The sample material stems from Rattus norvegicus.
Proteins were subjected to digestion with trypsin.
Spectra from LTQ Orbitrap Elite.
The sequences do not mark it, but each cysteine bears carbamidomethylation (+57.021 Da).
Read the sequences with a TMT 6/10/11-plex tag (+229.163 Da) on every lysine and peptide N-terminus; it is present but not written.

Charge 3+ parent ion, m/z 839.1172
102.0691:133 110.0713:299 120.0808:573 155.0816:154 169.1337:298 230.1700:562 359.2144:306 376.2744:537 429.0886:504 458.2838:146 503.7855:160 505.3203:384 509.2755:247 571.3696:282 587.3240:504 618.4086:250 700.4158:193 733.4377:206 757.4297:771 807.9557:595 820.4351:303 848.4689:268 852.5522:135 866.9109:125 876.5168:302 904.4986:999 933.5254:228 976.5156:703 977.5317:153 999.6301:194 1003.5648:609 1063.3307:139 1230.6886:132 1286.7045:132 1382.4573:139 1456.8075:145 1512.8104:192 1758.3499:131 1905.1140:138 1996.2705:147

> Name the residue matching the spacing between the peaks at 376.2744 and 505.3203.
Measured gap 129.0459 versus residue mass 129.0426: a match to glutamate (E).

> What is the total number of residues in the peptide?
Length: 20 residues.

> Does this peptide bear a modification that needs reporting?
No.

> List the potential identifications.
EIDLGFVPEGGPVGADDIEK - 99%

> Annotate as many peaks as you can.
m/z 120.0808: imm F
m/z 155.0816: int(GP)
m/z 230.1700: cleaved tag
m/z 359.2144: b1
m/z 376.2744: y1
m/z 505.3203: y2
m/z 587.3240: b3
m/z 618.4086: y3
m/z 700.4158: b4
m/z 733.4377: y4
m/z 757.4297: b5
m/z 848.4689: y5
m/z 904.4986: b6
m/z 976.5156: y7
m/z 1003.5648: b7
m/z 1286.7045: b10

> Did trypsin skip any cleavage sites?
The peptide contains none.

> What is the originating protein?
MIA SH3 domain ER export factor 3 (Mia3, A0ABK0LMS4), residues 1126 to 1145.

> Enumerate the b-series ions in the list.
b1, b3, b4, b5, b6, b7 and b10.

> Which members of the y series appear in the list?
y1, y2, y3, y4, y5 and y7.